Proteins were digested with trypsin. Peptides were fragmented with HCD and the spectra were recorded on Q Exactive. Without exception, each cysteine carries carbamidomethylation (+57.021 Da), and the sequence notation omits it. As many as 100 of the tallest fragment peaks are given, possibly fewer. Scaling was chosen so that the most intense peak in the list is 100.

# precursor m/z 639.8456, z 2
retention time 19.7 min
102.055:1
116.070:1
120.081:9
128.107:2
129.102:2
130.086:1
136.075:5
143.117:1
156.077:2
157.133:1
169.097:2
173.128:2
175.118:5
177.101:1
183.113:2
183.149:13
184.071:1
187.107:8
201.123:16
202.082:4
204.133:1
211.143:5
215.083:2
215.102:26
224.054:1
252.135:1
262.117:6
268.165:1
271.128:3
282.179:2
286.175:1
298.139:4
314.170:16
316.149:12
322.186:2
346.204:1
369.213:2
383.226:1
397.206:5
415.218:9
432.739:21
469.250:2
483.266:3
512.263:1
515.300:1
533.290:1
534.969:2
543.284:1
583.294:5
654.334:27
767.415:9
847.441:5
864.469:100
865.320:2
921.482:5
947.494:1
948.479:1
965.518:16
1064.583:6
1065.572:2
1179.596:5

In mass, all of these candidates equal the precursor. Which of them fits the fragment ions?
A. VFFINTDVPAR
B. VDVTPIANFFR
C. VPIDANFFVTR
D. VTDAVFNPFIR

Result: B, VDVTPIANFFR.

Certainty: 0.99
Fragment assignments: y7 864.469 | y5 654.334 | b2 215.102 | y7(2+) 432.739 | y8 965.518 | internal-VT 201.123 | b3 314.170 | internal-PI-CO 183.149 | internal-DVT 316.149 | b4 415.218 | imm F 120.081 | y6 767.415 | a2 187.107 | y9 1064.583 | internal-NF 262.117 | y1 175.118 | y7-NH3 847.441 | b4-H2O 397.206 | y4 583.294 | internal-PI 211.143 | internal-DVT-H2O 298.139 | y8(2+) 483.266 | internal-VT-CO 173.128 | internal-PIA 282.179 | y3 469.250 | internal-VT-H2O 183.113 | y2 322.186 | a3 286.175 | y8-NH3 948.479 | internal-TPIA 383.226 | b5 512.263